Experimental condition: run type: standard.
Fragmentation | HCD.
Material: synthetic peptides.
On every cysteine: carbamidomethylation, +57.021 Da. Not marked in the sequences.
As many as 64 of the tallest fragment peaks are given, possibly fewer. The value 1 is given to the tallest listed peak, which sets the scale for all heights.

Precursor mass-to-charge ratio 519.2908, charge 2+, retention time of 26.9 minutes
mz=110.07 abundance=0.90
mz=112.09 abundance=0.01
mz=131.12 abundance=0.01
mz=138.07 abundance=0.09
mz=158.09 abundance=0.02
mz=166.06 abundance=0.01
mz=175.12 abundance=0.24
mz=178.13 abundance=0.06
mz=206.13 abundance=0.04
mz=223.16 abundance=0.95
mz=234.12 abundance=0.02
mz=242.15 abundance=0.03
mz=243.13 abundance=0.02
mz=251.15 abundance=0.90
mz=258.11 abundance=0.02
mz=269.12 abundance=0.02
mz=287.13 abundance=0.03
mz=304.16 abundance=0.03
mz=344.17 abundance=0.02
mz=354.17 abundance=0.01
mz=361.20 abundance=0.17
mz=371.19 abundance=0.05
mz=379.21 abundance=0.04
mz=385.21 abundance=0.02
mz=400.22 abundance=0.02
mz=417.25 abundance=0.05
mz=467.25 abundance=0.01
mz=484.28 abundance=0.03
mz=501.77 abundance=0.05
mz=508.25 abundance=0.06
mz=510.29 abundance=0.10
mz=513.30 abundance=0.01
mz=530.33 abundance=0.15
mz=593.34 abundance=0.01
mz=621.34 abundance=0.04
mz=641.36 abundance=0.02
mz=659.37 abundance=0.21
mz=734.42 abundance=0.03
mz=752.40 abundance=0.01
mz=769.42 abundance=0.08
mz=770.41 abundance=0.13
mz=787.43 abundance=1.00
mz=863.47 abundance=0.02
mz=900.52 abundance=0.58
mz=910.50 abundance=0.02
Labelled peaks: 175.12 [y1]; 304.16 [y2]; 417.25 [y3]; 530.33 [y4]; 659.37 [y5]; 787.43 [y6]; 900.52 [y7]; 251.15 [b2]; 379.21 [b3]; 508.25 [b4]; 621.34 [b5]; 734.42 [b6]; 863.47 [b7]; 158.09 [y1-NH3]; 287.13 [y2-NH3]; 400.22 [y3-NH3]; 513.30 [y4-NH3]; 641.36 [y5-H2O]; 769.42 [y6-H2O]; 770.41 [y6-NH3]; 385.21 [y6-H2O 2+]; 361.20 [b3-H2O]; 223.16 [a2]; 593.34 [a5]; 510.29 [p-H2O 2+]; 242.15 [int LQ]; 243.13 [int EL]; 258.11 [int QE]; 371.19 [int LQE]; 484.28 [int LQEL]; 110.07 [H immonium]; 112.09 [R-NH3 immonium]
First choice: HLQELLER
Probability correct: 0.99
Runners-up: nothing close
Modifications: none
Elemental formula: C45H76N14O14
Monoisotopic mass: 1036.5665 Da
Precursor mass error: +0.5 ppm
Matched intensity: 94%
Bonds covered: 7 of 7